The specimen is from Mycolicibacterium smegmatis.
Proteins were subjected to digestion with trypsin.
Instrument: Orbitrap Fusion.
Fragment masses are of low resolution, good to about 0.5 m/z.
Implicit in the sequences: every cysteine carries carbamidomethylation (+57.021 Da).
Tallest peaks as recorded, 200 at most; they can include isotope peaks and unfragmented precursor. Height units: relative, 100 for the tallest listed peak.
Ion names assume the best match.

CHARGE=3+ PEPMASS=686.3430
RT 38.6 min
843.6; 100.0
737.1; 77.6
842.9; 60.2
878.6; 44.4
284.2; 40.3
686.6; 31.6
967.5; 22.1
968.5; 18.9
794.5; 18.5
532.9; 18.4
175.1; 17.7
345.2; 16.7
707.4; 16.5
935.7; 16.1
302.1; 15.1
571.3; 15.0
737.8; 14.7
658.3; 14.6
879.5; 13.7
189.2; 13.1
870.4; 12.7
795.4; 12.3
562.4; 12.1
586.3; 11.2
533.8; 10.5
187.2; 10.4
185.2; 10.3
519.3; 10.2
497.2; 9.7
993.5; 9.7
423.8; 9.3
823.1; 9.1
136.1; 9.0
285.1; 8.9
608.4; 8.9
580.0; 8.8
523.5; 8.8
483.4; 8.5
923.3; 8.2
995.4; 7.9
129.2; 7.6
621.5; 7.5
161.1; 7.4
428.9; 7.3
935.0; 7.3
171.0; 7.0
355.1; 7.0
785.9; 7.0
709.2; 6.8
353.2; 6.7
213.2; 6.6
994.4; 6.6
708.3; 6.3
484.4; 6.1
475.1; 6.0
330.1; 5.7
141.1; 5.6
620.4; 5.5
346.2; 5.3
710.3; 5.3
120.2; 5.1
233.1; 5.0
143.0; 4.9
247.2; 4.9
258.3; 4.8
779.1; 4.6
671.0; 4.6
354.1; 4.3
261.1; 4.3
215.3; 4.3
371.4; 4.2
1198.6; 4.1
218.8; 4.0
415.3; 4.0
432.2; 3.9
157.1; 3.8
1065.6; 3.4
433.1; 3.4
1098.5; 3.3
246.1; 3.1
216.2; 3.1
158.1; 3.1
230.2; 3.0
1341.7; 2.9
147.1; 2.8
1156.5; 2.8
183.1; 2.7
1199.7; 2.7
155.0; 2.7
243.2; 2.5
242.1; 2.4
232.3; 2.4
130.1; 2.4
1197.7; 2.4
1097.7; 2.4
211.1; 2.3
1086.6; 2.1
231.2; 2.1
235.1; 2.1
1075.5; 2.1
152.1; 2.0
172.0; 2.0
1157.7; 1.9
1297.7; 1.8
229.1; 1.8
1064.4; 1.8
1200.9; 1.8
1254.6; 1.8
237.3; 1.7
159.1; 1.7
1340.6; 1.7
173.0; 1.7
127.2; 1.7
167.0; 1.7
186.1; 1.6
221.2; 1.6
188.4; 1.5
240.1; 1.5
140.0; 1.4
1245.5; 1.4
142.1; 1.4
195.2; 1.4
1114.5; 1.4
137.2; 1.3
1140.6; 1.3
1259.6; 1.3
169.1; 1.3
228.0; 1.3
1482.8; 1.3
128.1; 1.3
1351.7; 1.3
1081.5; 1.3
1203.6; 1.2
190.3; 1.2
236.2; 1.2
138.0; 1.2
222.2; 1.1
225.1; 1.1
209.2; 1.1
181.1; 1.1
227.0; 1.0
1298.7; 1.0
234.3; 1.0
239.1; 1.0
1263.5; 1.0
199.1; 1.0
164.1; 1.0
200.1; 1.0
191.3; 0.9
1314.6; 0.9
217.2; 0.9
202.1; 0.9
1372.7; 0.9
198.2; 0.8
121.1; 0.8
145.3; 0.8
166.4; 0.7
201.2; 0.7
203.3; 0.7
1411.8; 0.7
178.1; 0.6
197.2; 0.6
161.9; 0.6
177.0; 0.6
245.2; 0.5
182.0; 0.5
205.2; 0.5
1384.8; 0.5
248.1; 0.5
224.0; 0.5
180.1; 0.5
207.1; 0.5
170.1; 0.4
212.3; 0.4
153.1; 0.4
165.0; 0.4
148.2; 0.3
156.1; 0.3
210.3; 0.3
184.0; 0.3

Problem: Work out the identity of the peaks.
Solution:
* 157.1 = y1-H2O
* 161.1 = a2
* 175.1 = y1
* 187.2 = b4++
* 189.2 = b2
* 284.2 = b3-H2O
* 302.1 = b3
* 345.2 = y3
* 562.4 = y15+++
* 571.3 = y5
* 586.3 = y16+++
* 608.4 = y10++
* 737.1 = y13++
* 794.5 = y14++
* 842.9 = y15++
* 878.6 = y16++
* 935.0 = y17++
* 967.5 = y8-H2O

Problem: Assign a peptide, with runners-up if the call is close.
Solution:
- STIAPDGTVTEEERPEGIR | 99%

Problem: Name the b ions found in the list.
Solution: b2, b3 and b4.